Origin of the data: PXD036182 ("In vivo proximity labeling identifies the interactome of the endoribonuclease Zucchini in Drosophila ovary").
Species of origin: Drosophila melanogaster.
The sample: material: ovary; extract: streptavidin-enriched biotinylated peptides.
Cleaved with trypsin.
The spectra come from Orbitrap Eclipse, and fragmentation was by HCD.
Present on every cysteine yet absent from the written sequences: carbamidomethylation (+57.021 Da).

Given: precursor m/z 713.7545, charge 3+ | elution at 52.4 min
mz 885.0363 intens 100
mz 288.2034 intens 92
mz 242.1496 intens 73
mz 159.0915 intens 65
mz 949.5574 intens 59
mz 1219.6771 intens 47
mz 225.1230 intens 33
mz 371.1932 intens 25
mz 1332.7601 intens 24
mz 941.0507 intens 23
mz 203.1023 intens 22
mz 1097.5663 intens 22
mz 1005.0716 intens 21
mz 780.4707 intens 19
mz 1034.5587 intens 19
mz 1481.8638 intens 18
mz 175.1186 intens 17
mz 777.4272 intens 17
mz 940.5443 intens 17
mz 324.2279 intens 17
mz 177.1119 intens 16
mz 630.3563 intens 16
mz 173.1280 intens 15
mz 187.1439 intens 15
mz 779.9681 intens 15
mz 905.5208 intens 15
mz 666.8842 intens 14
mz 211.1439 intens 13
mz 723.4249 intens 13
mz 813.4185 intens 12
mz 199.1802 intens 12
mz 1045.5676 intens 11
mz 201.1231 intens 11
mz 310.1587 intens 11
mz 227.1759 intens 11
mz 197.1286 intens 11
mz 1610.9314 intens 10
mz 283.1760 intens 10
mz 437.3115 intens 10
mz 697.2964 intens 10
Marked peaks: 175.1186: y1; 288.2034: y2; 630.3563: y6; 777.4272: y7; 905.5208: y8; 1034.5587: y9; 1219.6771: y11; 1332.7601: y12; 666.8842: y12^2; 723.4249: y13^2; 779.9681: y14^2; 885.0363: y16^2; 949.5574: y17^2; 242.1496: b2; 371.1932: b3; 940.5443: y17-H2O^2; 941.0507: y17-NH3^2; 1005.0716: y18-NH3^2; 225.1230: b2-NH3; 199.1802: int(LL-CO); 211.1439: int(PL); 227.1759: int(LL); 324.2279: int(PLL); 437.3115: int(PLLL); 780.4707: y14^2 isotope
Candidate sequences:
  LQEPLLLLGKEKFAGVDIR [0.99]
PTMs: none; Cleavages seen: 12 of 18; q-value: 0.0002; Species: Drosophila melanogaster; Order taken from the database: L1-Q2, P4-L5, G9-K10, A14-D17